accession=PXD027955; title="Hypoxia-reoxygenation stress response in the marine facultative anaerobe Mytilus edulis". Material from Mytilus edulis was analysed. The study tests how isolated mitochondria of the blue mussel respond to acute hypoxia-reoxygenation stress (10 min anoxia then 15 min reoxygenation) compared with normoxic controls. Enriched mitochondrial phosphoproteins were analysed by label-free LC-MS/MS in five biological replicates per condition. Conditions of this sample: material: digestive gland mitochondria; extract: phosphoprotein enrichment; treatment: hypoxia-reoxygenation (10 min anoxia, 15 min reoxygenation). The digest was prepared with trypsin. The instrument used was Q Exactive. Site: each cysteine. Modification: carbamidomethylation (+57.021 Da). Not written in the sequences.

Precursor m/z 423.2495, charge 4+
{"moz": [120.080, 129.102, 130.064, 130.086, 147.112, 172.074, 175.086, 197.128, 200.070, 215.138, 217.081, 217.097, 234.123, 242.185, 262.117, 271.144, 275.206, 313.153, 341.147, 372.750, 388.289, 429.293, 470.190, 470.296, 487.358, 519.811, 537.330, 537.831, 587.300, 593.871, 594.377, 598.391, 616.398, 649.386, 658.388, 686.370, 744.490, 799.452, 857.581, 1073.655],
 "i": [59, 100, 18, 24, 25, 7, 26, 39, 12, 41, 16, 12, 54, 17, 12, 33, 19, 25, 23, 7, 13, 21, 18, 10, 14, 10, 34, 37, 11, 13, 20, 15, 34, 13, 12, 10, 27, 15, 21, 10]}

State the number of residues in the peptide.
14 amino acid residues.

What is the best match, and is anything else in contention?
1) NFLELSELKEVLKK	almost certain, 99%

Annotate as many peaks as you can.
147.112 [y_1 +K], 275.206 [y_2 +K], 388.289 [y_3 +L], 487.358 [y_4 +V], 616.398 [y_5 +E], 744.490 [y_6 +K], 372.750 [y_6^2], 857.581 [y_7 +L], 429.293 [y_7^2], 1073.655 [y_9 +SE], 537.330 [y_9^2], 593.871 [y_10^2 +L], 658.388 [y_11^2 +E], 262.117 [b_2 +NF], 129.102 [y_1-H2O], 130.086 [y_1-NH3], 598.391 [y_5-H2O], 649.386 [y_11-H2O^2], 234.123 [a_2], 217.081 [SE internal], 242.185 [LK internal], 470.296 [LKEV internal], 120.080 [F immonium], 537.831 [y_9^2+i]

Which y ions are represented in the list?
y1, y2, y3, y4, y5, y6, y7, y9, y10 and y11.